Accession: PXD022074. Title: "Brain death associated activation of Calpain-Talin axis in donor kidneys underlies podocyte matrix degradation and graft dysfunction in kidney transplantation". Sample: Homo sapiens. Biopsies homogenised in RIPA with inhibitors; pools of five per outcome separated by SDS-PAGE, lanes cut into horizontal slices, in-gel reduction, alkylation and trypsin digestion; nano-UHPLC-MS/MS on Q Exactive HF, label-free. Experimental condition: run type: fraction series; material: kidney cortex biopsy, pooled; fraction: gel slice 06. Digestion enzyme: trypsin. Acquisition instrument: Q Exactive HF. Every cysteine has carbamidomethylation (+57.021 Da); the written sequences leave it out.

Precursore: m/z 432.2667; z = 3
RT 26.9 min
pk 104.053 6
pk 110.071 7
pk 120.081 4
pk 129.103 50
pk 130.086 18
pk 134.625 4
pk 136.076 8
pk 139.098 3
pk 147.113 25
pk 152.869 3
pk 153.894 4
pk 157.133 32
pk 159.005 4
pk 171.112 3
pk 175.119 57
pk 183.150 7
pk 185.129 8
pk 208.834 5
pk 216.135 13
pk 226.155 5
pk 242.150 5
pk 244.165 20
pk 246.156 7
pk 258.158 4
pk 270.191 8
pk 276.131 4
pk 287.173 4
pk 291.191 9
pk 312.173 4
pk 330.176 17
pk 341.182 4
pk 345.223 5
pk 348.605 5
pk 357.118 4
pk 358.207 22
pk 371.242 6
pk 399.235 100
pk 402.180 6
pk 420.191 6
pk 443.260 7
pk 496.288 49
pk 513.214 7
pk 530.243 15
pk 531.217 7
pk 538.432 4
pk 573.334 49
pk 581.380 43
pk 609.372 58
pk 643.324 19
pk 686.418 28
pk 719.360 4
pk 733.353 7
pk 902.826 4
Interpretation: RLEPIISKNPK 99%
PTMs: none
Monoisotopic mass: 1293.7769 Da
Intensity explained: 65%
Bonds covered: 8 of 10
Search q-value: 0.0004
Protein: Aldehyde oxidase (AOX1, Q06278)
Organism: Homo sapiens
Order not shown by the fragments: R1-L2, S7-K8
Ions assigned:
ion	m/z
y1-H2O	129.10
y1-NH3	130.09
y1	147.11
int(SK)	216.14
y2-H2O	226.16
y2	244.17
b2	270.19
y5++	287.17
int(SKN)	330.18
y3-NH3	341.18
y3	358.21
a3	371.24
b3	399.24
int(ISKN)	443.26
b4	496.29
y5	573.33
a5	581.38
b5	609.37
y6	686.42